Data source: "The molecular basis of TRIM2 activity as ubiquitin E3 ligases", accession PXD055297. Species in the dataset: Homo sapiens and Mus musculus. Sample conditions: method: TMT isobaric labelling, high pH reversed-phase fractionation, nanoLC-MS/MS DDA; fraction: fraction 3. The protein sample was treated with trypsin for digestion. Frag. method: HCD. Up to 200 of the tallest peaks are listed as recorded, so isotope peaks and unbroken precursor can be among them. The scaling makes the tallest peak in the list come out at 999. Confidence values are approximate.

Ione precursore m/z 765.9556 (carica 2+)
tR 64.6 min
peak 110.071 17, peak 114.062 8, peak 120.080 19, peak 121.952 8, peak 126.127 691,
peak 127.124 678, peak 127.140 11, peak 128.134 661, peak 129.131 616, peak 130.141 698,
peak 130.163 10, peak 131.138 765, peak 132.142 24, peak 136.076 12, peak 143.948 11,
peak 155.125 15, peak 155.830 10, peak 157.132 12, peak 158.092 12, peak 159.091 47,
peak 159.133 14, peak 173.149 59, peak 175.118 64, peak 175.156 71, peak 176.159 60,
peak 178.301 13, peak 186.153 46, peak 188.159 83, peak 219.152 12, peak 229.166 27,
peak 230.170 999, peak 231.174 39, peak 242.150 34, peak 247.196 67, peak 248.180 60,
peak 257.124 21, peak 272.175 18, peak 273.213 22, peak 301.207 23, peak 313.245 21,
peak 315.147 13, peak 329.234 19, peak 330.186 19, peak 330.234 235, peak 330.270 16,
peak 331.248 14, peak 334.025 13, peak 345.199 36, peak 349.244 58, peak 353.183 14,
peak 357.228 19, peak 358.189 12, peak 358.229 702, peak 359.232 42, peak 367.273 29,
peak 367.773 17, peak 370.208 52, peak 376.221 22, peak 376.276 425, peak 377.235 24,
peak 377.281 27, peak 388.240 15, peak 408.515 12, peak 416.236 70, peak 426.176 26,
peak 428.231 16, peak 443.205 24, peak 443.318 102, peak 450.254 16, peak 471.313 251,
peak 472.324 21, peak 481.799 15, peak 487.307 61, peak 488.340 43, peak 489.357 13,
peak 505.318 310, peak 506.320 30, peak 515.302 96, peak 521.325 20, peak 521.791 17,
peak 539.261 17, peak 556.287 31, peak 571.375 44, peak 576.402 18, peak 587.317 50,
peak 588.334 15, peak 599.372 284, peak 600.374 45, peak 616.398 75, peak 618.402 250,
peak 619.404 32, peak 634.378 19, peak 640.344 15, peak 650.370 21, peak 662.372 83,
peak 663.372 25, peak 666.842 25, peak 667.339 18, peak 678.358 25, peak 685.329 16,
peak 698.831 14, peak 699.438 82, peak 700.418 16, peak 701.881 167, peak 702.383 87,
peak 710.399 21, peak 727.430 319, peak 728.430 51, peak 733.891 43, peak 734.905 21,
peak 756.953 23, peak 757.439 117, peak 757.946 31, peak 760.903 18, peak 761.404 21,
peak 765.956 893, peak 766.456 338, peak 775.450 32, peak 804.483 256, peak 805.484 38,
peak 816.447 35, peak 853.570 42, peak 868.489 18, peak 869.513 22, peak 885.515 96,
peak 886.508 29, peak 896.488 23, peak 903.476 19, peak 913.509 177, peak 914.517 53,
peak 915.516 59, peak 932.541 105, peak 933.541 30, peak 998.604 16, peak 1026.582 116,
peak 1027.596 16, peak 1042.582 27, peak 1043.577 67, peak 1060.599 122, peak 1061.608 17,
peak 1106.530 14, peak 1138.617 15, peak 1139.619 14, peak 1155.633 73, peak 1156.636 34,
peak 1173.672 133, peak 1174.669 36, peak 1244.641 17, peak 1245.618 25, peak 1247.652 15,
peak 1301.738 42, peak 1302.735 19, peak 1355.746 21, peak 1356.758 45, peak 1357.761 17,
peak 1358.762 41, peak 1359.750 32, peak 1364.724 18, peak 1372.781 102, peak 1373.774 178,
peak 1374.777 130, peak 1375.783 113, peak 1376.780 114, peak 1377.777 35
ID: (tmt)-QIQQWIEK(tmt)
P(correct): 99%
Matched intensity: 76%; Protein's organism: Mus musculus; Measured neutral mass: 1529.897 Da; Residues whose order the peaks leave open: none
Peak labels:
mz,ion
126.127,reporter
127.124,reporter
127.140,reporter
128.134,reporter
129.131,reporter
130.141,reporter
131.138,reporter
132.142,reporter iso1
159.091,imm W
230.170,tag ion
231.174,tag ion iso1
242.150,int(IQ)
257.124,int(QQ)
315.147,int(QW)
330.234,a1
358.229,b1
359.232,b1 iso1
370.208,int(IQQ)
376.276,y1
377.281,y1 iso1
428.231,int(QWI)
443.205,int(QQW)
443.318,a2
471.313,b2
487.307,y2-H2O
505.318,y2
506.320,y2 iso1
556.287,int(IQQW)
571.375,a3
599.372,b3
600.374,b3 iso1
618.402,y3
619.404,y3 iso1
699.438,a4
710.399,b4-NH3
727.430,b4
728.430,b4 iso1
756.953,parent-H2O²⁺
757.439,parent-NH3²⁺
757.946,parent-NH3²⁺ iso1
765.956,parent²⁺
766.456,parent²⁺ iso1
804.483,y4
805.484,y4 iso1
885.515,a5
896.488,b5-NH3
913.509,b5
914.517,b5 iso1
915.516,y5-NH3
932.541,y5
933.541,y5 iso1
1042.582,y6-H2O
1043.577,y6-NH3
1060.599,y6
1061.608,y6 iso1
1138.617,b7-NH3
1139.619,b7-NH3 iso1
1155.633,b7
1156.636,b7 iso1
1173.672,y7
1174.669,y7 iso1